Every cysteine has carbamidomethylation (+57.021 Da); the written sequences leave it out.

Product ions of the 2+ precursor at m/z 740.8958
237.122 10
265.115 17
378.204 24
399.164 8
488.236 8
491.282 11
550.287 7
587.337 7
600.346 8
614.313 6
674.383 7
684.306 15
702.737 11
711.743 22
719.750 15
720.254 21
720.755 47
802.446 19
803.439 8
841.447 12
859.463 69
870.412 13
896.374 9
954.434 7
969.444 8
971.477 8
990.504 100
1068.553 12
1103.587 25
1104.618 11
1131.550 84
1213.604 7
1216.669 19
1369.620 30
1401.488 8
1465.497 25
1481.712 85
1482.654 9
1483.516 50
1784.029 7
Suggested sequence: TYLIMGQTTSLPR, probability 0.99
Elemental formula: C65H109N17O20S | Calculated mass: 1479.7755 Da | Order not shown by the fragments: T1-Y2, T8-R13
Marked peaks: y6 674.383 | y7 802.446 | y8 859.463 | y9 990.504 | y10 1103.587 | y11 1216.669 | b2 265.115 | b3 378.204 | b4 491.282 | y8-H2O 841.447 | a2 237.122

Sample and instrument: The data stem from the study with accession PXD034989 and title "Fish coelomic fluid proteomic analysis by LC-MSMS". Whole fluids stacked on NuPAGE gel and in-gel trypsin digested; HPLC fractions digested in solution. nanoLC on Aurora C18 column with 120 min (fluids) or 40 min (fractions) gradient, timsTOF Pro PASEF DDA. Digest: trypsin. Which instrument? timsTOF Pro.